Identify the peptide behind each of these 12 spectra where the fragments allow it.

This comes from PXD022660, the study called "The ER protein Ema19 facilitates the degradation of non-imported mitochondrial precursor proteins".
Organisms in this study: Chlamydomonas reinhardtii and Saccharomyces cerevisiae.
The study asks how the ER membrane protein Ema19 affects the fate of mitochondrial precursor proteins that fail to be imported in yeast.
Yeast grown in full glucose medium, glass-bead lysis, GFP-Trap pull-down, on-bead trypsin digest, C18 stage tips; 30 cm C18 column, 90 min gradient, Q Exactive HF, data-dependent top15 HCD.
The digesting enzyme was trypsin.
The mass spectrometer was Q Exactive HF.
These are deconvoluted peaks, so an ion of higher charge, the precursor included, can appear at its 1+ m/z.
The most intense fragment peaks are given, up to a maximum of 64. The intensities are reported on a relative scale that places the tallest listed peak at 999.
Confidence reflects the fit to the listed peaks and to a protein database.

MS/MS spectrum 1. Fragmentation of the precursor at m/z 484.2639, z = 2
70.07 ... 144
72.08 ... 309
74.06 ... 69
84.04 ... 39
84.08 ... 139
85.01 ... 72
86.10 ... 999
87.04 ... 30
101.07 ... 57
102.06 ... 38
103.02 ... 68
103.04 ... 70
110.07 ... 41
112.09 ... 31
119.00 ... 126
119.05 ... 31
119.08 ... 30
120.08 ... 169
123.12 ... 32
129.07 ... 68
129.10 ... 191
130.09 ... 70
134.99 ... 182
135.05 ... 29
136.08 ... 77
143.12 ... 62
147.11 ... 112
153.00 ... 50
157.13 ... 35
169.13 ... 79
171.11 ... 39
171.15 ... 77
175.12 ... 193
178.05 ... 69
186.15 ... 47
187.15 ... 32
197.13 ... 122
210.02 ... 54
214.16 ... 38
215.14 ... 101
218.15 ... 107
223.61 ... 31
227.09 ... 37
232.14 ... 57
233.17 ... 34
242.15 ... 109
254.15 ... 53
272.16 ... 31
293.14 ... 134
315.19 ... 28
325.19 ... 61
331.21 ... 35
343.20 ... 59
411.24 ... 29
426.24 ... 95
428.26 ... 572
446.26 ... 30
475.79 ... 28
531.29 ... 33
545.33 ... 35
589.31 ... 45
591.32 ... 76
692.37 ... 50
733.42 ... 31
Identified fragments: nothing assigned
Best candidate: no reliable match
Precursor neutral mass: 966.513 Da

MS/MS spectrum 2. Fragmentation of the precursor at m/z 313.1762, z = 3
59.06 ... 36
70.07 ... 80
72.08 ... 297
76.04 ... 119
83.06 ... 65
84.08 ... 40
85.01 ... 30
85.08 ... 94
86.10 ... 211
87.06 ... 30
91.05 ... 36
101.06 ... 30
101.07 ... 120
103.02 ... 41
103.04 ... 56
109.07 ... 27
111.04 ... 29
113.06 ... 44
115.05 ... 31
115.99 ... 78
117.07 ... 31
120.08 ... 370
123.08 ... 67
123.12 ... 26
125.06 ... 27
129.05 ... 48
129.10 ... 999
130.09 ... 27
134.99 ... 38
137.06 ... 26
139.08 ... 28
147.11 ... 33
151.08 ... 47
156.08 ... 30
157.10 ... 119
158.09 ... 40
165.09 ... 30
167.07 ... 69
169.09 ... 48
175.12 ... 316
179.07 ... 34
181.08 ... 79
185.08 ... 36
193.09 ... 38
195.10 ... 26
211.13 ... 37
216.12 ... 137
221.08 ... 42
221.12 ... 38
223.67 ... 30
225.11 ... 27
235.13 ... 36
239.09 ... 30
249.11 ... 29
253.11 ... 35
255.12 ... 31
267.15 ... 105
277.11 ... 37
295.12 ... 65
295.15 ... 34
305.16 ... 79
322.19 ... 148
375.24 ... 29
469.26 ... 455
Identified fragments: nothing assigned
Best candidate: no confident match
Precursor neutral mass: 936.507 Da

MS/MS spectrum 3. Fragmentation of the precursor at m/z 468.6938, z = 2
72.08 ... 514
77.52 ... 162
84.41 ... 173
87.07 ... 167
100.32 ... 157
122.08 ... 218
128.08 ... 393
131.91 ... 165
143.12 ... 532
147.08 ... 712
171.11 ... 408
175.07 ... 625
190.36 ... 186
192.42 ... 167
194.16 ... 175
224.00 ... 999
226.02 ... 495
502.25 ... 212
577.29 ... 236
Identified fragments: nothing assigned
Best candidate: none found
Precursor neutral mass: 935.373 Da

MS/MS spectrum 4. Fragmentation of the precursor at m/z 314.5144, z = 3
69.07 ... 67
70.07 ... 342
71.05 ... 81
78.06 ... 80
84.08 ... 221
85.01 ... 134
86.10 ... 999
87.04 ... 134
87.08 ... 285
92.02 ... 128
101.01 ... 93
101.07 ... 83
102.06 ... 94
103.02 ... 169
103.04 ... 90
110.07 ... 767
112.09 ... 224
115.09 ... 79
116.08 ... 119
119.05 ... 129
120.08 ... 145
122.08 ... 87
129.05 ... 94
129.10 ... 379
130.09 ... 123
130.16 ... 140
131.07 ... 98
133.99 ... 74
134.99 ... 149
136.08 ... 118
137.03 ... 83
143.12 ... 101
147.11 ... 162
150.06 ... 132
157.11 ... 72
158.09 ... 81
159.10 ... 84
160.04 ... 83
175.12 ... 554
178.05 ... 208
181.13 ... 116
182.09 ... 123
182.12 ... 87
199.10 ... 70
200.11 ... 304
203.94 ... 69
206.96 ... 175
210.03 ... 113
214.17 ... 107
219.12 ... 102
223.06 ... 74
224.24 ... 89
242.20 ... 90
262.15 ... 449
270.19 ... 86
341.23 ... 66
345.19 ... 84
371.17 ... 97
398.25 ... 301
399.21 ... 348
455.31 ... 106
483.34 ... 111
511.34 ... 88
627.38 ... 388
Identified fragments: nothing assigned
Best candidate: no confident match
Precursor neutral mass: 940.521 Da

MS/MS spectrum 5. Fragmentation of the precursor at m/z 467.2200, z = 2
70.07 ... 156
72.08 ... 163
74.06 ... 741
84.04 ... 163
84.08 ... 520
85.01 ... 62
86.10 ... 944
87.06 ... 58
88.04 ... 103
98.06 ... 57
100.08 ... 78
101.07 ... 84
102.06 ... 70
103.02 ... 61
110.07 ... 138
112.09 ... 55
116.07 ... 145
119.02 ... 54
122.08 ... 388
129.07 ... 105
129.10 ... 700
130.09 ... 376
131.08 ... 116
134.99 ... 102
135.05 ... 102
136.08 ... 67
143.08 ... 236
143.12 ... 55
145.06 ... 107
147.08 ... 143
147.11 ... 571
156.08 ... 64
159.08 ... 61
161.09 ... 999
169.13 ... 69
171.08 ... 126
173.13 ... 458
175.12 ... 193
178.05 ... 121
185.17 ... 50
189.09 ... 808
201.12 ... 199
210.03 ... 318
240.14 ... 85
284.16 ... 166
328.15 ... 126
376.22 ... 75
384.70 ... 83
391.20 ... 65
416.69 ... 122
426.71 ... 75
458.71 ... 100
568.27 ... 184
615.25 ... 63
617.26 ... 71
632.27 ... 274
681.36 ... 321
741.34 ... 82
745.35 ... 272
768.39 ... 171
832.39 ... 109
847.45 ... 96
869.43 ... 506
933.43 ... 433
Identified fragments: nothing assigned
Best candidate: unidentified
Precursor neutral mass: 932.425 Da

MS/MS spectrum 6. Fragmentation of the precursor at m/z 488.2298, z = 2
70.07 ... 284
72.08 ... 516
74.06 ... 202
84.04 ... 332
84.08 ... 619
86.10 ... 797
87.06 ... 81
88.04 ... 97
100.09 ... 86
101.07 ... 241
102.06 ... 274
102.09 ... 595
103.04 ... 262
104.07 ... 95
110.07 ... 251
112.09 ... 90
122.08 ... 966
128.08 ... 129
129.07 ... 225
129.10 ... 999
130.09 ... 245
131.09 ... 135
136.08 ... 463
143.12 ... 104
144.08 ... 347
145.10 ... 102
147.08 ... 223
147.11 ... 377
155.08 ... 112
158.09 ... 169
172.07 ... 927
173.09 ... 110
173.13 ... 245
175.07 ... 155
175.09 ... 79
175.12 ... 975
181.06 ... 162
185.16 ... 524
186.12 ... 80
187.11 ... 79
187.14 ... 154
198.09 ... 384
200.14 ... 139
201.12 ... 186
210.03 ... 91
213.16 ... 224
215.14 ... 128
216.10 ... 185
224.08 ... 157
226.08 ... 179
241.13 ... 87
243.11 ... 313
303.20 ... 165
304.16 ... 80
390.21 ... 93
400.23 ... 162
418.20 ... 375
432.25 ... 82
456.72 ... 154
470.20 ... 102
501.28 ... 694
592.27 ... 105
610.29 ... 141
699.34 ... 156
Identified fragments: nothing assigned
Best candidate: no reliable match
Precursor neutral mass: 974.445 Da

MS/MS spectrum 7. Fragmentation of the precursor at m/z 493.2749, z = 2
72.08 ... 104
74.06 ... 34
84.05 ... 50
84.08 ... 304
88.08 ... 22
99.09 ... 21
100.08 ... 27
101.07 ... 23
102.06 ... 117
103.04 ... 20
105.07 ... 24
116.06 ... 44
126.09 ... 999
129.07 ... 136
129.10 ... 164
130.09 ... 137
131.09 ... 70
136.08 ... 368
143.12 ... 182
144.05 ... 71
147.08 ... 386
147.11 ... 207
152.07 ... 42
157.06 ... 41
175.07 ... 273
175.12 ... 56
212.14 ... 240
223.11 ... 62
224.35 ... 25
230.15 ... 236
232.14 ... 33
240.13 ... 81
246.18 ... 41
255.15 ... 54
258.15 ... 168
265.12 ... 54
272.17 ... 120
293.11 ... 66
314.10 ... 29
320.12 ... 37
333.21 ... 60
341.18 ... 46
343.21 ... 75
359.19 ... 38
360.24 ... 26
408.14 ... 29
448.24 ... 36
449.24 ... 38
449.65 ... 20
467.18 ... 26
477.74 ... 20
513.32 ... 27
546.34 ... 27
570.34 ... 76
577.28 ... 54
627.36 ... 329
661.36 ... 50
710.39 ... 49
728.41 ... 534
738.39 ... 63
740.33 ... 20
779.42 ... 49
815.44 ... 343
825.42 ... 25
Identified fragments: 72.08 -> imm V, 74.06 -> imm T, 129.10 -> a2+, 175.12 -> y1+, 230.15 -> a3+, 232.14 -> y2+, 240.13 -> b3-H2O+, 258.15 -> b3+, 341.18 -> b4-H2O+, 359.19 -> b4+, 513.32 -> y5+, 570.34 -> y6+, 627.36 -> y7+, 710.39 -> y8-H2O+, 728.41 -> y8+
Best candidate: GVTTGGIAPGR
Certainty: probable
Explained intensity: 27% | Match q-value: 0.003 | Protein: Cyclic nucleotide-binding domain-containing protein (CHLRE_12g553450v5, A0A2K3D5Z6) | Position in protein: 1658-1668 | Precursor neutral mass: 984.535 Da

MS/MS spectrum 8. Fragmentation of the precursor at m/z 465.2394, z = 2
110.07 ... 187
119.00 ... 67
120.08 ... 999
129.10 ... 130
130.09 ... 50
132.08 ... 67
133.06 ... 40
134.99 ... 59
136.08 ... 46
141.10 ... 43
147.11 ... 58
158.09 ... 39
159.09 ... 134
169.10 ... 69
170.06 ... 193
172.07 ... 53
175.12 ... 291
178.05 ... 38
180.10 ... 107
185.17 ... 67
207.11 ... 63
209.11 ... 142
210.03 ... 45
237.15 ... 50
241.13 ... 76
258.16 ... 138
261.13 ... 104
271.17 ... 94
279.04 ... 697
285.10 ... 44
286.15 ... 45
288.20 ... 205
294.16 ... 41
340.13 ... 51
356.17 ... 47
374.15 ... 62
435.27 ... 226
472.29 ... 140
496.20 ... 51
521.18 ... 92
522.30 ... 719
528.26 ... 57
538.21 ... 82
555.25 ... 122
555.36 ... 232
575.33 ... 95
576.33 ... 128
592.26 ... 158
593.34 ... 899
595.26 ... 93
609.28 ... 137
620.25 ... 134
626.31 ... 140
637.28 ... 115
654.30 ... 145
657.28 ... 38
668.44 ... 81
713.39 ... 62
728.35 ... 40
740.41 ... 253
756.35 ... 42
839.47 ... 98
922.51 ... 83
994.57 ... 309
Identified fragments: nothing assigned
Best candidate: no reliable match
Precursor neutral mass: 928.464 Da

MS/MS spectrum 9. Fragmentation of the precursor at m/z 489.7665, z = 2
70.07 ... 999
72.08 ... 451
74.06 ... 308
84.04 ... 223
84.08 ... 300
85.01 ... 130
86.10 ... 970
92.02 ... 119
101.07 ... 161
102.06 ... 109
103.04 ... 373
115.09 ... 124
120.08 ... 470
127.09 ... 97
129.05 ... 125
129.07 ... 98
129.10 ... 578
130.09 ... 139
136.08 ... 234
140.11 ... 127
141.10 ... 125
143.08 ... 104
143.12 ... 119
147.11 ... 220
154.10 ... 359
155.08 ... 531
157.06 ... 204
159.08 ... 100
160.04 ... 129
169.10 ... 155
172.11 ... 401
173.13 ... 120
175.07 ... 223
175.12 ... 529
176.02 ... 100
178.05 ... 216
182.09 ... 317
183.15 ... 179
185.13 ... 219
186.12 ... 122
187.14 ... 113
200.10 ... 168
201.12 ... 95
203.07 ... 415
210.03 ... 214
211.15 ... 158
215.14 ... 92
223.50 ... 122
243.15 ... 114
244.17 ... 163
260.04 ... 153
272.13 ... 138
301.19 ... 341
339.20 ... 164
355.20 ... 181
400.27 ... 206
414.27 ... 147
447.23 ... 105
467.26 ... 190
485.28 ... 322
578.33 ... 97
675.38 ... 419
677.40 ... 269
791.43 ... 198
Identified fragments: nothing assigned
Best candidate: not identified
Precursor neutral mass: 977.518 Da

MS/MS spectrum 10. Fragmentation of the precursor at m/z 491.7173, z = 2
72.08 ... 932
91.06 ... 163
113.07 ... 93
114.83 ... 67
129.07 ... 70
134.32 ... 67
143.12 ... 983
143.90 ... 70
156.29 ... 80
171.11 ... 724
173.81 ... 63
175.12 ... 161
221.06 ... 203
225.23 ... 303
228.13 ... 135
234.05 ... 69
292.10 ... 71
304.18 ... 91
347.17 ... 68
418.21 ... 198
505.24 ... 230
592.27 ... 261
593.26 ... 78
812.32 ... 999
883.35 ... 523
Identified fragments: nothing assigned
Best candidate: unknown
Precursor neutral mass: 981.420 Da

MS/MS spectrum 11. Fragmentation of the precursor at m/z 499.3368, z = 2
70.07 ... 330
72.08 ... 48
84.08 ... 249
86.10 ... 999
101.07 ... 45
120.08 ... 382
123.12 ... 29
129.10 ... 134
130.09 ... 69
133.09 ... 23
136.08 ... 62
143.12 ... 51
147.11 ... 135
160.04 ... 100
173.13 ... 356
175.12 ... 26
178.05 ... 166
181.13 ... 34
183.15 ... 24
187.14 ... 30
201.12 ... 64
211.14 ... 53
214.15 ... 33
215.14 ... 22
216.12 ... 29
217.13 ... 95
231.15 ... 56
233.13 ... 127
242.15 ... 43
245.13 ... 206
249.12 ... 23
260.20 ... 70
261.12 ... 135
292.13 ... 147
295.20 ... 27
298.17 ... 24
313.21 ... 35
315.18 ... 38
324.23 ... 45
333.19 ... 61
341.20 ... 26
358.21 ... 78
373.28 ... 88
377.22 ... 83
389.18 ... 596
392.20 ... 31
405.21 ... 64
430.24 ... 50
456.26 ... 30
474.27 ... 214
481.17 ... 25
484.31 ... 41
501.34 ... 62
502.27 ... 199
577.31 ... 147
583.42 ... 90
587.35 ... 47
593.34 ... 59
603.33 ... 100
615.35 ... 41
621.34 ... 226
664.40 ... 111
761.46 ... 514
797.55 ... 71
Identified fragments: 70.07 -> imm P, 84.08 -> imm K-NH3, 86.10 -> imm L/I, 129.10 -> y1-H2O+, 130.09 -> y1-NH3+, 147.11 -> y1+, 173.13 -> a2+, 201.12 -> b2+, 260.20 -> y2+, 324.23 -> LPL internal, 373.28 -> y3+, 583.42 -> y5+, 797.55 -> y7+
Best candidate: SITLPLIIK
Certainty: possible
Precursor neutral mass: 996.659 Da

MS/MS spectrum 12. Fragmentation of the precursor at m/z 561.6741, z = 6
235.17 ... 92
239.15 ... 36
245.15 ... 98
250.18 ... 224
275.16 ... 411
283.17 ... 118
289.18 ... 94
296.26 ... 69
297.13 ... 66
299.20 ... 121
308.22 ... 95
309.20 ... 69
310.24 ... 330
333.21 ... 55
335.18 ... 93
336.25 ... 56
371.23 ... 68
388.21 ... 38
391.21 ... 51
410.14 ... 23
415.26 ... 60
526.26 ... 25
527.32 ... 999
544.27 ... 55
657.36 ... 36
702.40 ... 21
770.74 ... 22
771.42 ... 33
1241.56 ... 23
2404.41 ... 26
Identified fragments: nothing assigned
Best candidate: no peptide assigned
Precursor neutral mass: 3364.001 Da